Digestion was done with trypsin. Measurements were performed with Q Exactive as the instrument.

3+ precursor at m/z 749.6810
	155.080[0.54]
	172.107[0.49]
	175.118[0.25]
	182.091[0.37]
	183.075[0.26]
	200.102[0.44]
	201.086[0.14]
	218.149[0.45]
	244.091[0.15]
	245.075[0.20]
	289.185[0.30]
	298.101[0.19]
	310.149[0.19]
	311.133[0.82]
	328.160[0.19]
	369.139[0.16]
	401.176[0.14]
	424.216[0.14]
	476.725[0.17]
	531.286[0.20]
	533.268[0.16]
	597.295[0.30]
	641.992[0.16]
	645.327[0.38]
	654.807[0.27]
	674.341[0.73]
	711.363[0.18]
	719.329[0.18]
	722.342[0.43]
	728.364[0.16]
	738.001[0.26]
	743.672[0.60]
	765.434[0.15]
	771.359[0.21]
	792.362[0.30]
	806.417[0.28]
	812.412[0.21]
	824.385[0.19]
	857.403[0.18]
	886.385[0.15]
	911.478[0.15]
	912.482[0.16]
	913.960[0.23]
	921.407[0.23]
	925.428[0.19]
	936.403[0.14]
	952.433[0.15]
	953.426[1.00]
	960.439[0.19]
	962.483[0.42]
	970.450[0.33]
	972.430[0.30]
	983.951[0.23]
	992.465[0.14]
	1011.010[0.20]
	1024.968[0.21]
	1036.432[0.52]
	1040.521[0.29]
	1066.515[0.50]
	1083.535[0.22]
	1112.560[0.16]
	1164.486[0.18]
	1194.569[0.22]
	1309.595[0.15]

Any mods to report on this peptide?
Yes. Modification list: oxidation on M13.

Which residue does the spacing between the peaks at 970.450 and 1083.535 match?
Measured gap 113.085 versus residue mass 113.084: a match to leucine or isoleucine (L/I).

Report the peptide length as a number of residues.
19 residues.

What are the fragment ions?
  218.149 y2
  289.185 y3
  531.286 y5
  645.327 y6
  792.362 y7
  921.407 y8
  1036.432 y9
  1164.486 y10
  960.439 y16²⁺
  200.102 b2
  328.160 b3
  970.450 b8
  1083.535 b9
  728.364 y7-CH4SO
  857.403 y8-CH4SO
  972.430 y9-CH4SO
  182.091 b2-H2O
  183.075 b2-NH3
  310.149 b3-H2O
  311.133 b3-NH3
  424.216 b4-NH3
  824.385 b7-NH3
  952.433 b8-H2O
  953.426 b8-NH3
  476.725 b8-H2O²⁺
  1066.515 b9-NH3
  533.268 b9-H2O²⁺
  1194.569 b10-NH3
  597.295 b10-H2O²⁺
  1309.595 b11-NH3
  654.807 b11-H2O²⁺
  719.329 b12-H2O²⁺
  172.107 a2
  743.672 parent-H2O³⁺
  244.091 int(QD)
  245.075 int(DE)
  401.176 int(ERD)

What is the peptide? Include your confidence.
#1 QAQLERDELQDEM[Oxidation]NNQAAK	0.99
Probably mixed in: EGEAAEVTGSSGYLK/2 at m/z 749.35, with y7 711.363, y8 812.412, y9 911.478, y10 1040.521